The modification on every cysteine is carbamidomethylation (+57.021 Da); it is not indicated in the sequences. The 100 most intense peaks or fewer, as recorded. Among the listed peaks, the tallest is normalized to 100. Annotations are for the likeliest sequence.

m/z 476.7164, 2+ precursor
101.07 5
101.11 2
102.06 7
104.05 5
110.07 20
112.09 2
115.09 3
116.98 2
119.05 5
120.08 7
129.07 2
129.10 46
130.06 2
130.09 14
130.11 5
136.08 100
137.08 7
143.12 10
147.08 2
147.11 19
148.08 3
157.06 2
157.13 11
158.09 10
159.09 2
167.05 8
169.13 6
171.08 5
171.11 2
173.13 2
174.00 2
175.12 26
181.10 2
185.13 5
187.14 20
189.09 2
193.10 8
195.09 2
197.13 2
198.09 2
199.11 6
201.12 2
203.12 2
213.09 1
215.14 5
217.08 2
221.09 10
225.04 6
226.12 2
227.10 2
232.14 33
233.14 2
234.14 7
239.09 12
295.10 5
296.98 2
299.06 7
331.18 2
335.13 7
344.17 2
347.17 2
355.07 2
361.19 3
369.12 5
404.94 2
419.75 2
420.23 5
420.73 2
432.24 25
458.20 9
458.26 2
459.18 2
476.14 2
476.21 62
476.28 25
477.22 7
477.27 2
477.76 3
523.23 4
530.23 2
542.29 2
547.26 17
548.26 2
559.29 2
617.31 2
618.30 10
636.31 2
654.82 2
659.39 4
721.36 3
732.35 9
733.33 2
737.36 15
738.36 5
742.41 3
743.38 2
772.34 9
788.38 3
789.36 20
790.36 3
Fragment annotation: y1 (175.12) | y2 (361.19) | y3 (432.24) | y4 (547.26) | y5 (618.30) | y6 (732.35) | y7 (789.36) | b2 (221.09) | b3 (335.13) | y1-NH3 (158.09) | y2-NH3 (344.17) | y4-NH3 (530.23) | y7-NH3 (772.34) | a2 (193.10) | immonium R-NH3 (112.09) | immonium Y (136.08) | immonium W (159.09) | immonium Y 13C (137.08) | y7 13C (790.36)
Peptide call: YGNAN(deam)AWR 0.99
Formula: C42H57N13O13; Precursor error: -1.7 ppm; Organism: Homo sapiens; Residues the ladder does not order: none

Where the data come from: The sample was sourced from Homo sapiens. Experimental condition: material: ejaculated spermatozoa. The protease here was trypsin. Precursors were fragmented using HCD.